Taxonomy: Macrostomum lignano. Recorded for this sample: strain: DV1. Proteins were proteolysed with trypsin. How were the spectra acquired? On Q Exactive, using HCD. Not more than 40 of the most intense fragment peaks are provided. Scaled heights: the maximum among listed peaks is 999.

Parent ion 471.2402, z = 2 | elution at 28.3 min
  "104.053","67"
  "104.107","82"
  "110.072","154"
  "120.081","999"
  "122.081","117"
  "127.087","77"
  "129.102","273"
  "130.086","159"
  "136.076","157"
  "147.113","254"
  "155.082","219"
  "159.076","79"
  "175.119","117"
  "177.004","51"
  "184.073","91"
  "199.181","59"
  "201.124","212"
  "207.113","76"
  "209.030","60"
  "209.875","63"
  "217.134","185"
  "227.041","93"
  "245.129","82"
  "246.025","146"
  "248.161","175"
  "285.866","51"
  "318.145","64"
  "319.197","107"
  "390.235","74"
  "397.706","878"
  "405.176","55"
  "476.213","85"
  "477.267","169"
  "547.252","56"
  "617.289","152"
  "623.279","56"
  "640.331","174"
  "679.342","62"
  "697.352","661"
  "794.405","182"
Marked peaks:
ion	m/z
y(1) +K	147.113
y(2) +T	248.161
y(3) +A	319.197
y(4) +A	390.235
y(5) +S	477.267
y(6) +Y	640.331
y(7) +G	697.352
y(8) +P	794.405
y(8) 2+	397.706
b(2) +FP	245.129
b(6)	623.279
y(1)-H2O	129.102
y(1)-NH3	130.086
y(7)-H2O	679.342
a(2)	217.134
internal-PG-CO	127.087
internal-PG	155.082
internal-SA	159.076
internal-PGY	318.145
internal-PGYS	405.176
internal-PGYSA	476.213
internal-PGYSAA	547.252
imm(F)	120.081
imm(Y)	136.076
Possible sequences:
#1 FPGYSAATK: almost certain, 99%
Elemental formula: C44H64N10O13
Error: +0.4 ppm
Intensity explained: 77%
Backbone bonds with an ion: 8 of 8
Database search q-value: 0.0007
Order taken from the database: none